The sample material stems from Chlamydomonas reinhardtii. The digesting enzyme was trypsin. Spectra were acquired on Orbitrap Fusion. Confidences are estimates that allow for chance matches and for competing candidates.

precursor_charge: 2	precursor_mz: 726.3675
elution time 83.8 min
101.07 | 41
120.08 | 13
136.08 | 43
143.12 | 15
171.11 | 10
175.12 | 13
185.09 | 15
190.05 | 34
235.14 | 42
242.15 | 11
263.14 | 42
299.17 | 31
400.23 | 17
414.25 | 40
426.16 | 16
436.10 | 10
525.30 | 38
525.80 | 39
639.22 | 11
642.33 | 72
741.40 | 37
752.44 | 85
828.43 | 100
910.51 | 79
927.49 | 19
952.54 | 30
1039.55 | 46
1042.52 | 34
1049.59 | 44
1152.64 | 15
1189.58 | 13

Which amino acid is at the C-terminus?
R, that is, arginine.

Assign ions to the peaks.
- 175.12: y1
- 400.23: y4
- 642.33: y7
- 741.40: y8
- 828.43: y9
- 927.49: y10
- 1042.52: y11
- 1189.58: y12
- 263.14: b2
- 235.14: a2
- 426.16: internal YFD
- 101.07: immonium Q
- 120.08: immonium F
- 136.08: immonium Y

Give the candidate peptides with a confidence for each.
VYFDVSVGGQPAGR - high

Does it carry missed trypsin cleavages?
Missed cleavages: none.

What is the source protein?
Peptidyl-prolyl cis-trans isomerase (CHLRE_12g544150v5, A8IY43), residues 84 to 97; the same sequence is also encoded elsewhere (other genes: 1).

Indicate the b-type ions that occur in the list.
b2.

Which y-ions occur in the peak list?
y1, y4, y7, y8, y9, y10, y11 and y12.